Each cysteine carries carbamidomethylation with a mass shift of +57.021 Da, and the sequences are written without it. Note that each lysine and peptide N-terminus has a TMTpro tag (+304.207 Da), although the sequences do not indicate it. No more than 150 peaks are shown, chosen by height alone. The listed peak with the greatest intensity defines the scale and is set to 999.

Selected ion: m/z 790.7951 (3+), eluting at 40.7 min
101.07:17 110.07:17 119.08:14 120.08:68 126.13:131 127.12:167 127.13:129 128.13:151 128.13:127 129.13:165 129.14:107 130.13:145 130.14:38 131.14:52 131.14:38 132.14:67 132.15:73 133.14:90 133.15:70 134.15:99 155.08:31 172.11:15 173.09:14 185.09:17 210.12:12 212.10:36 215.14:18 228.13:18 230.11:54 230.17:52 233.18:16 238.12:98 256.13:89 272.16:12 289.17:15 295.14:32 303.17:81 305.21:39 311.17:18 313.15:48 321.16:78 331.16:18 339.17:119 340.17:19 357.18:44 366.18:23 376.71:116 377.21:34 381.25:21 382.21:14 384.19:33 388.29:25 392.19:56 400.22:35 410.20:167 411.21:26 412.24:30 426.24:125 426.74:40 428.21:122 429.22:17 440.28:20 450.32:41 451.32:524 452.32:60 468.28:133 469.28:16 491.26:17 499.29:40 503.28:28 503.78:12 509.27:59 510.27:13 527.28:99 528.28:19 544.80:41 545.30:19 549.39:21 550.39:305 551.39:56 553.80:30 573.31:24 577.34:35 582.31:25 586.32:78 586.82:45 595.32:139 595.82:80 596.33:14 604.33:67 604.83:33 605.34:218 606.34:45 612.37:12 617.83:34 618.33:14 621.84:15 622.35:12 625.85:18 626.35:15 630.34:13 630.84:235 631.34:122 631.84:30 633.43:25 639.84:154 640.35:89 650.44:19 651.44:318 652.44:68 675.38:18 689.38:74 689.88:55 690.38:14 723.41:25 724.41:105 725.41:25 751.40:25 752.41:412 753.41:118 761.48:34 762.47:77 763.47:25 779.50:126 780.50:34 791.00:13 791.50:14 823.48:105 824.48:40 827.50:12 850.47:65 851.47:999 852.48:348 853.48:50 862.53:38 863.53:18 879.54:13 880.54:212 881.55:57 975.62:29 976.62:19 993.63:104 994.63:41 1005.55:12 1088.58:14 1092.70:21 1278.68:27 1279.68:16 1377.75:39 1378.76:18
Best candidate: YHFVPGTTAVLTQTVK (high, 99%)
PTMs: only the fixed ones; Elemental formula: C98[13C]14H178N22[15N]4O29; Calculated monoisotopic mass: 2369.3604 Da; Backbone bonds with an ion: 14 of 15; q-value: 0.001; Organism: Homo sapiens; Measured neutral mass: 2369.363 Da; Residues whose order the peaks leave open: P5-G6
Explained peaks: 101.07 immonium Q | 110.07 immonium H | 120.08 immonium F | 126.13 reporter ion | 127.12 reporter ion | 127.13 reporter ion | 128.13 reporter ion | 128.13 reporter ion | 129.13 reporter ion | 129.14 reporter ion | 130.13 reporter ion | 130.14 reporter ion | 131.14 reporter ion | 131.14 reporter ion | 132.14 reporter ion | 132.15 reporter ion | 133.14 reporter ion | 133.15 reporter ion | 134.15 reporter ion | 155.08 int(PG) | 173.09 int(TA) | 212.10 int(TQ-H2O) | 215.14 int(LT) | 230.11 int(TQ) | 238.12 int(PGT-H2O) | 256.13 int(PGT) | 272.16 int(TAV) | 303.17 b(2)++ | 305.21 cleaved tag | 313.15 int(TQT-H2O) | 331.16 int(TQT) | 357.18 int(PGTT) | 376.71 b(3)++ | 377.21 b(3)++ isotope | 381.25 y(4)-H2O++ | 426.24 b(4)++ | 426.74 b(4)++ isotope | 428.21 int(PGTTA) | 429.22 int(PGTTA) isotope | 440.28 a(1)+ | 451.32 y(1)+ | 452.32 y(1)+ isotope | 468.28 b(1)+ | 469.28 b(1)+ isotope | 503.28 b(6)++ | 503.78 b(6)++ isotope | 527.28 int(PGTTAV) | 528.28 int(PGTTAV) isotope | 544.80 b(7)-H2O++ | 545.30 b(7)-H2O++ isotope | 550.39 y(2)+ | 551.39 y(2)+ isotope | 553.80 b(7)++ | 577.34 a(2)+ | 595.32 b(8)-H2O++ | 595.82 b(8)-H2O++ isotope | 596.33 b(8)-H2O++ 2nd isotope | 604.33 b(8)++ | 604.83 b(8)++ isotope | 605.34 b(2)+ | 606.34 b(2)+ isotope | 630.84 b(9)-H2O++ | 631.34 b(9)-H2O++ isotope | 631.84 b(9)-H2O++ 2nd isotope | 633.43 y(3)-H2O+ | 639.84 b(9)++ | 640.35 b(9)++ isotope | 651.44 y(3)+ | 652.44 y(3)+ isotope | 689.38 b(10)++ | 689.88 b(10)++ isotope | 690.38 b(10)++ 2nd isotope | 724.41 a(3)+ | 725.41 a(3)+ isotope | 752.41 b(3)+ | 753.41 b(3)+ isotope | 761.48 y(4)-H2O+ | 762.47 y(4)-NH3+ | 763.47 y(4)-NH3+ isotope | 779.50 y(4)+ | 780.50 y(4)+ isotope | 823.48 a(4)+ | 824.48 a(4)+ isotope | 851.47 b(4)+ | 852.48 b(4)+ isotope | 853.48 b(4)+ 2nd isotope | 862.53 y(5)-H2O+ | 863.53 y(5)-H2O+ isotope | 880.54 y(5)+ | 881.55 y(5)+ isotope | 975.62 y(6)-H2O+ | 976.62 y(6)-H2O+ isotope | 993.63 y(6)+ | 994.63 y(6)+ isotope | 1005.55 b(6)+ | 1088.58 b(7)-H2O+ | 1092.70 y(7)+ | 1278.68 b(9)+ | 1279.68 b(9)+ isotope | 1377.75 b(10)+ | 1378.76 b(10)+ isotope

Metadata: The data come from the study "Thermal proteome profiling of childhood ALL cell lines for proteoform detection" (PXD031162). Sample source (organism): Homo sapiens. Recorded for this sample: material: cells; health: childhood B cell precursor acute lymphoblastic leukemia; extract: soluble protein after heat treatment; fraction: 56. The digesting enzyme was trypsin. Mass spectrometer: Q Exactive HF. Fragmentation method: HCD.